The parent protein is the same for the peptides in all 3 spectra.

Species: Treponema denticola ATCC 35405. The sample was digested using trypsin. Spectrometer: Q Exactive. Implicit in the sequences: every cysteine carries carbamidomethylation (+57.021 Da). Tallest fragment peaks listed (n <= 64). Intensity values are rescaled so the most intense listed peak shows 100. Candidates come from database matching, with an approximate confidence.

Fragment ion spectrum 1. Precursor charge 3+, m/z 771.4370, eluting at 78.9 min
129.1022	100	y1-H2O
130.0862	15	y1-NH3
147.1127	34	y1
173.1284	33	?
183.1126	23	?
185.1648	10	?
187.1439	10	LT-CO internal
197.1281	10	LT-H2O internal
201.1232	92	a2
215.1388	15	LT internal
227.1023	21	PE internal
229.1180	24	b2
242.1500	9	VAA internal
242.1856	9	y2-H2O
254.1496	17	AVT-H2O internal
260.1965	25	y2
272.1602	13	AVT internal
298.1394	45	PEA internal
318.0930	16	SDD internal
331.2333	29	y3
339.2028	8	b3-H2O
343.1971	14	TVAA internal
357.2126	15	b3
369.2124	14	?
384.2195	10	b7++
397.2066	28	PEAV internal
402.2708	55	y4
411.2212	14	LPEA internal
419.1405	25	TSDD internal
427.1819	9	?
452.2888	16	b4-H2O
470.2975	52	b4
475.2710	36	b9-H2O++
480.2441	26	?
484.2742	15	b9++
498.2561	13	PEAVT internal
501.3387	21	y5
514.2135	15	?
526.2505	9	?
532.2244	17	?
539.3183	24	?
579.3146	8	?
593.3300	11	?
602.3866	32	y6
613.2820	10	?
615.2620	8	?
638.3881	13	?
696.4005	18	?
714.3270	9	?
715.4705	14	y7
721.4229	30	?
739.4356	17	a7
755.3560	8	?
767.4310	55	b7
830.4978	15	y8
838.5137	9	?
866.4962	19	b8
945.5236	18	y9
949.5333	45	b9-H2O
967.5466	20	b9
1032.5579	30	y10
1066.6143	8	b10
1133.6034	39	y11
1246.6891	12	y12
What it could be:
1) DIKLPEAVTVLTSDDITVAAIK (confidence 0.99)

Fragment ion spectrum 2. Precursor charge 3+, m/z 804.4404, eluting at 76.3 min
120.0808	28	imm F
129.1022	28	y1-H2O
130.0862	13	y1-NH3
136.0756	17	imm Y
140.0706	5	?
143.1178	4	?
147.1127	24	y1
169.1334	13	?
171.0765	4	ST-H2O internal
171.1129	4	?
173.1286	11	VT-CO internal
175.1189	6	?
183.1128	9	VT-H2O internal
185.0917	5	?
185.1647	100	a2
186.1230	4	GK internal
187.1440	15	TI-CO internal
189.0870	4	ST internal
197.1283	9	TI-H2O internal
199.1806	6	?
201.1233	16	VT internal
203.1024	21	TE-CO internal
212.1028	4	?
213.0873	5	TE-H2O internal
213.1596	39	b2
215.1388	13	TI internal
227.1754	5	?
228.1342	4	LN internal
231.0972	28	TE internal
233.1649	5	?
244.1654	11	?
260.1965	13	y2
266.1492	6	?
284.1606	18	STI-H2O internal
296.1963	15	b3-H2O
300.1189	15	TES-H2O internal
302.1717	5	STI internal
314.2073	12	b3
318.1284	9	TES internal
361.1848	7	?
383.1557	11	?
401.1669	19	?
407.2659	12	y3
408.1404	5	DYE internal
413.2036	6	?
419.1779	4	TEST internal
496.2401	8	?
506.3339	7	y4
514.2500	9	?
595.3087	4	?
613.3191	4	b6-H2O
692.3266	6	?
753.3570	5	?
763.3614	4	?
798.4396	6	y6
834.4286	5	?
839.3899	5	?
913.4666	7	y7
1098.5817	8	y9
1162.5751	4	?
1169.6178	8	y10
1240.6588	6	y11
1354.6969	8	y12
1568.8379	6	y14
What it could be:
1) LVTESTIVTLNAAGKDYEVFIK (confidence 0.99)

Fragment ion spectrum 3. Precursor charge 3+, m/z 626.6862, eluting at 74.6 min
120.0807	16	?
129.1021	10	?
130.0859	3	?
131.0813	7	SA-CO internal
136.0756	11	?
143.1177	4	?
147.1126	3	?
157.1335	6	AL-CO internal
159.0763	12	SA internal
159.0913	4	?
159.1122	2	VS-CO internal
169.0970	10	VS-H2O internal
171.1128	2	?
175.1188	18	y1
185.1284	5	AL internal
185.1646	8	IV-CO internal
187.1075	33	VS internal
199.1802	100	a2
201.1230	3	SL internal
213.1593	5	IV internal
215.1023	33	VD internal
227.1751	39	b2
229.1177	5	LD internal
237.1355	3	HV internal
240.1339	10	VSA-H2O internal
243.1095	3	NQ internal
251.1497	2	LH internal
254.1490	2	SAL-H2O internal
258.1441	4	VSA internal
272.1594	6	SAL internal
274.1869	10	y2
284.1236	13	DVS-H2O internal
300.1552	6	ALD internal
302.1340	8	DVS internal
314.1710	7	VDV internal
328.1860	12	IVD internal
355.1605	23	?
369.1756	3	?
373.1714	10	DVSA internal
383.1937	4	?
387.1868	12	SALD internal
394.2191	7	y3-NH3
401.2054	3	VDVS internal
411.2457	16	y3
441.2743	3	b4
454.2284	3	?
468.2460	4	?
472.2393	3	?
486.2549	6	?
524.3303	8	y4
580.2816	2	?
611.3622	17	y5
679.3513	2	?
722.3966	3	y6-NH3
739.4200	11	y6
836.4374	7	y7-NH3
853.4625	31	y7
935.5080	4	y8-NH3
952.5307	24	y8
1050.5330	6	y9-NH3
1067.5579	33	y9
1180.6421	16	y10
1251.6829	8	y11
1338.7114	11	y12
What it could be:
1) IIVDVSALDVNQSLHVR (confidence 0.99)

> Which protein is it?
Large ribosomal subunit protein bL25 (rplY, Q73N16).

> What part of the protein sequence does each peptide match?
LVTESTIVTLNAAGKDYEVFIK (55-76), IIVDVSALDVNQSLHVR (142-158), DIKLPEAVTVLTSDDITVAAIK (159-180).

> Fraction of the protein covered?
29%, that is 61 of 211 residues.